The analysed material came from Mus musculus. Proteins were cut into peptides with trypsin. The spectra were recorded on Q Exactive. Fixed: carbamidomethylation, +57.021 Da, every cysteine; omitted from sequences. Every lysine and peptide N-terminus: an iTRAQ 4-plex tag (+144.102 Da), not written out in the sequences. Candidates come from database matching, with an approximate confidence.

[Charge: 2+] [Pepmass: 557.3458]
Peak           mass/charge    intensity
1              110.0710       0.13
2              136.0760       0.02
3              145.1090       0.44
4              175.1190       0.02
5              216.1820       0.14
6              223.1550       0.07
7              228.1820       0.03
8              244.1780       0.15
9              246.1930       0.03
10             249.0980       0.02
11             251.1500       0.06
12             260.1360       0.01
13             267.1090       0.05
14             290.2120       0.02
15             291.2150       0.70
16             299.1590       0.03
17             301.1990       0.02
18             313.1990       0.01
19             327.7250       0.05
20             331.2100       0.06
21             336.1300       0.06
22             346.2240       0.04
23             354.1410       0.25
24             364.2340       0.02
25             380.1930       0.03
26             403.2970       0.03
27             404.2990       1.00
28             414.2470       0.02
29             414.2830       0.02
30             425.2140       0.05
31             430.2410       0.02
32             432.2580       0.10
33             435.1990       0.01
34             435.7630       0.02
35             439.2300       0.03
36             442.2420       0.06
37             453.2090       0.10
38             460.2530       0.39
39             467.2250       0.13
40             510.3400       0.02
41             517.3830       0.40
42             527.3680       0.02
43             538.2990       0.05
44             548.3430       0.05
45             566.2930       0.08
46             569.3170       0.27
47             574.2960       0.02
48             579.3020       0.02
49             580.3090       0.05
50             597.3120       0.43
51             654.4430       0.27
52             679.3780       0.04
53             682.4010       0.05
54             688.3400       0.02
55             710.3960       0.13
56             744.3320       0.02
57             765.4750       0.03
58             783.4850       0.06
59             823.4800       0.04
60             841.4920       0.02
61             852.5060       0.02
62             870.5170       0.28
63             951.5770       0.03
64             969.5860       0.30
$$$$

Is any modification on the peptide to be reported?
No modifications to list.

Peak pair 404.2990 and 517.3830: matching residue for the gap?
A difference of 113.0840 is observed; it matches leucine or isoleucine (L/I), residue mass 113.0841.

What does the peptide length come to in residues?
Peptide length = 7 residues.

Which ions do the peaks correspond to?
110.0710 imm(H), 145.1090 whole tag, 216.1820 a1, 223.1550 int(HI-CO), 244.1780 b1, 249.0980 int(EH-H2O), 251.1500 int(HI), 267.1090 int(EH), 291.2150 y1, 299.1590 b4++, 313.1990 b2-H2O, 327.7250 y4++, 331.2100 b2, 336.1300 int(SEH-H2O), 354.1410 int(SEH), 364.2340 int(HIL), 380.1930 int(EHI), 404.2990 y2, 432.2580 a3, 435.7630 y6++, 442.2420 b3-H2O, 460.2530 b3, 467.2250 int(SEHI), 517.3830 y3, 548.3430 precursor-H2O++, 569.3170 a4, 579.3020 b4-H2O, 597.3120 b4, 654.4430 y4, 682.4010 a5, 710.3960 b5, 765.4750 y5-H2O, 783.4850 y5, 823.4800 b6, 852.5060 y6-H2O, 870.5170 y6

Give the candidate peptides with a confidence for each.
VSEHILK
ID confidence: very strong
Close rivals: none in contention

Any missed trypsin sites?
Zero.

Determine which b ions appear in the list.
b1, b2, b3, b4, b5 and b6.

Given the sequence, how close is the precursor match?
That is an error of -2.4 ppm, since the calculated m/z is 557.3471.